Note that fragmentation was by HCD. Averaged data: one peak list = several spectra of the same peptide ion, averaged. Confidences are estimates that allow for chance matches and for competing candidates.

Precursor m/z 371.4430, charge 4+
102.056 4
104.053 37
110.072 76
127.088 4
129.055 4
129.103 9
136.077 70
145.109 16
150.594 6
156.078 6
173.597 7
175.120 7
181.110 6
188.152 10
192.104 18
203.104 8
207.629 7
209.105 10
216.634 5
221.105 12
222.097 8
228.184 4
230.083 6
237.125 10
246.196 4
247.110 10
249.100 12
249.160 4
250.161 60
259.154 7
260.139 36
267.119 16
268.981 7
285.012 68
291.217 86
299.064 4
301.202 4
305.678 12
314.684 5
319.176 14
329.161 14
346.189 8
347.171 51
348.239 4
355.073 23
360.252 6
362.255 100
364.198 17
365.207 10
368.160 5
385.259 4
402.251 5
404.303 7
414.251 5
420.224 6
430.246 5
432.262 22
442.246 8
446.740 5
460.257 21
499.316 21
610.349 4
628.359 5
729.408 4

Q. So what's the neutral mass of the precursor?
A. Taking the proton mass 1.00728 off the m/z and then multiplying by 4 gives 1481.743 Da.

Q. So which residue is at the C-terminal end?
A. That is lysine (K).

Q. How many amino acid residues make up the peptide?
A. It has 10 residues.

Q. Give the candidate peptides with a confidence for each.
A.
- [iTRAQ4plex]-DSIMYTEHAK[iTRAQ4plex] | high

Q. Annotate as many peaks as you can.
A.
mz,ion
362.26,y2
291.22,y1
110.07,immonium H
136.08,immonium Y
250.16,y3++
347.17,b2
104.05,immonium M
260.14,b1
432.26,a3
499.32,y3
460.26,b3
145.11,tag ion
329.16,b2-H2O
319.18,a2
305.68,y4-H2O++
365.21,y5++
209.11,int. HA
442.25,b3-H2O
181.11,int. HA-CO
368.16,int. TEH
628.36,y4
446.74,y6++
314.68,y4++
610.35,y4-H2O
729.41,y5
102.06,immonium E

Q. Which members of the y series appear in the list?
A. y1, y2, y3, y4, y5 and y6.

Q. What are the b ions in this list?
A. b1, b2 and b3.

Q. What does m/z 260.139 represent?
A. Assignment for m/z 260.139: b1, i.e. the first residue (D), charge 1+.